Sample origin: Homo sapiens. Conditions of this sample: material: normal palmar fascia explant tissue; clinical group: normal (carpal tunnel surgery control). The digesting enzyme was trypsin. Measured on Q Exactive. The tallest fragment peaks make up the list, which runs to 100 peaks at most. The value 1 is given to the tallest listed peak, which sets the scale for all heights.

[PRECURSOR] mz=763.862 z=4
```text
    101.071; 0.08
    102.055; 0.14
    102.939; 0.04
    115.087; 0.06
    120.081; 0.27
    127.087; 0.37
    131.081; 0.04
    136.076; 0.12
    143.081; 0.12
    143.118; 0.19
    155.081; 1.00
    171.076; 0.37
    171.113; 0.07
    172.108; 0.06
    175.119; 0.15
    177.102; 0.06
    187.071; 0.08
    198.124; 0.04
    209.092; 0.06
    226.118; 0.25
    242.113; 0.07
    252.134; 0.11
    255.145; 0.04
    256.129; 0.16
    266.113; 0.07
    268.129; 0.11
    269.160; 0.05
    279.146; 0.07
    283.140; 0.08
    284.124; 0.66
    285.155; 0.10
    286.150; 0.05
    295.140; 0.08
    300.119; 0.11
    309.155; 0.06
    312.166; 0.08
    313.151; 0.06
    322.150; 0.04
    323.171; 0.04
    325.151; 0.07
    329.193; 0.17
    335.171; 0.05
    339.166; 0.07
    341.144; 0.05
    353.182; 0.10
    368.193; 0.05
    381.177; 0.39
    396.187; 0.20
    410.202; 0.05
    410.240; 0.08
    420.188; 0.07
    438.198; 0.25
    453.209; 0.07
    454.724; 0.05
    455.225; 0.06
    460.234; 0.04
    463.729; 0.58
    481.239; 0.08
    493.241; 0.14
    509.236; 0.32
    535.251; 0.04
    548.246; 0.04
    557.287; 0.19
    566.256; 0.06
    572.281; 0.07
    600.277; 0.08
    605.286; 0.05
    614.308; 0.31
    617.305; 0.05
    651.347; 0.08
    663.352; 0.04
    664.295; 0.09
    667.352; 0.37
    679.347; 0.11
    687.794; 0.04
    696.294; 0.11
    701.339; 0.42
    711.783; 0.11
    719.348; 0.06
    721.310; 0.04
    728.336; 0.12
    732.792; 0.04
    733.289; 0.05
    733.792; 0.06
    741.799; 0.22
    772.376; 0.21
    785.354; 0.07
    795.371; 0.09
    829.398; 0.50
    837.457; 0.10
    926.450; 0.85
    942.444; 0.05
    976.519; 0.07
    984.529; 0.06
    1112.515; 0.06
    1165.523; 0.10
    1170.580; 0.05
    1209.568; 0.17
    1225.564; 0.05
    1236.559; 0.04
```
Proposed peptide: not identified
Observed mass: 3051.419 Da